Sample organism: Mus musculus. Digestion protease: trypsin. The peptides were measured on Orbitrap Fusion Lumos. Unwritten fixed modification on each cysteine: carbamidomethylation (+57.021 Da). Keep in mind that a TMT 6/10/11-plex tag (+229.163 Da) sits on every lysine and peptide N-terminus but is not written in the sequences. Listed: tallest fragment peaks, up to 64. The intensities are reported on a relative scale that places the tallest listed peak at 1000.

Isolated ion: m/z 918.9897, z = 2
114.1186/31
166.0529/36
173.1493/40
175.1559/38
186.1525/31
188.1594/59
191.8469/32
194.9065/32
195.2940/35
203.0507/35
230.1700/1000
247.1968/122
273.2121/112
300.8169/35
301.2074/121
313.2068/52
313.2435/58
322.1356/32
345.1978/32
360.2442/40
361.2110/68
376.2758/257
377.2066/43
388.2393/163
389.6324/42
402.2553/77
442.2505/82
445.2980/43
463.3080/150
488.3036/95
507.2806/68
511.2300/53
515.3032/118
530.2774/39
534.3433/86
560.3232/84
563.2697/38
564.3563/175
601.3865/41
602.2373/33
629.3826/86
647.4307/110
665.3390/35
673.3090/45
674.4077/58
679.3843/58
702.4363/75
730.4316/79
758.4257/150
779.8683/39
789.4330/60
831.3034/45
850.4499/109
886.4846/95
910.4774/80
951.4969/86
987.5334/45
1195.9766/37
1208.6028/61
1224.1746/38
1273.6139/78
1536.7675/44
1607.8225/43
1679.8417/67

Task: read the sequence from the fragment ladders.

A neutral mass of 1835.965 Da follows from the precursor at m/z 918.9897 with charge 2+.

y series from the C-terminal end, starting value H2O + H+ (19.018):
y1 376.2758: +357.2580 = K(+229.16)
y2 463.3080: +87.0322 = S
y3 564.3563: +101.0483 = T
y4 679.3843: +115.0280 = D
y6 850.4499: +171.0656 = tentatively G + N, order unknown
y7 951.4969: +101.0470 = T
y9 1208.6028: +257.1059 = tentatively A + W, or E + Q, order unknown
y? 1536.7675: +328.1647 = a gap, left open
Remaining mass between the last y ion and MH+: 300.20 = A with the terminal +229.16

b series, N-terminal residue first, counted from a proton (1.007):
b1 301.2074: +300.2001 = A with the terminal +229.16
b2 388.2393: +87.0319 = S
b4 629.3826: +241.1433 = tentatively L/I + Q, order unknown
b5 758.4257: +129.0431 = E
b6 886.4846: +128.0589 = Q
b7 987.5334: +101.0488 = T
b? 1273.6139: +286.0805 = a gap, left open
Taking water and the last b ion from MH+ leaves 545.35 = a gap, left open

What the steps support is AS(241.1433 Da)EQT(171.0656 Da)DTSK; they leave the rest open.

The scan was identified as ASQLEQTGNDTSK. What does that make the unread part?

Gap 241.1433 -> QL (241.143)
Gap 171.0656 -> GN (171.064)
Total: 1835.963 Da calculated, 1835.965 Da from the precursor.

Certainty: 99%
Peaks accounted for:
230.1700 whole tag
376.2758 y1
564.3563 y3
388.2393 b2
463.3080 y2
758.4257 b5
301.2074 b1
273.2121 a1
850.4499 y6
886.4846 b6
488.3036 a3
951.4969 y7
629.3826 b4
910.4774 prec-NH3++
730.4316 a5
1273.6139 b10
1208.6028 y9
679.3843 y4
987.5334 b7
1536.7675 y12
445.2980 y2-H2O
601.3865 a4
360.2442 a2